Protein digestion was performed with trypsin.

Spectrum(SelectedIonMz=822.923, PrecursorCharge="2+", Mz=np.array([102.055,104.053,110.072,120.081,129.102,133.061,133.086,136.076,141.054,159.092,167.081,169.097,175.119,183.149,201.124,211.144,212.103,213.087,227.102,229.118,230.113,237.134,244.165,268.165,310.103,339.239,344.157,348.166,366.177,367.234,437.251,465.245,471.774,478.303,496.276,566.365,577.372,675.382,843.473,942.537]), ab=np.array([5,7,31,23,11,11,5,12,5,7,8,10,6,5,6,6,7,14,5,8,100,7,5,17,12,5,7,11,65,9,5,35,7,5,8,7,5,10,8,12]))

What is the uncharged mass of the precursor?
1643.831 Da; that is (m/z − 1.00728) times 2.

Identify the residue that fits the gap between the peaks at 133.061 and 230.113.
Between the peaks lies a gap of 97.052, matching proline (P), for which the residue mass is 97.053.

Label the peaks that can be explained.
102.055 imm. E | 104.053 imm. M | 110.072 imm. H | 133.061 y_1 | 169.097 internal PA | 183.149 internal PI-CO | 201.124 a_2 | 211.144 internal PI | 212.103 y_2-H2O | 213.087 y_2-NH3 | 229.118 b_2 | 230.113 y_2 | 237.134 internal HV | 268.165 internal PAV | 344.157 y_3 | 348.166 b_3-H2O | 366.177 b_3 | 367.234 internal PAVV | 437.251 a_4 | 465.245 b_4 | 471.774 b_9++ | 478.303 internal PIPAV | 496.276 internal PAVVE | 577.372 internal PIPAVV | 675.382 b_6 | 843.473 b_8 | 942.537 b_9

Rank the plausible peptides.
* DLHVPIPAVVEMNPN [99%]

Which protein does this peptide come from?
Igh-6 protein (Igh-6, Q569B3), residues 240 to 254 (shared; other genes: 2).

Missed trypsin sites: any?
None were missed.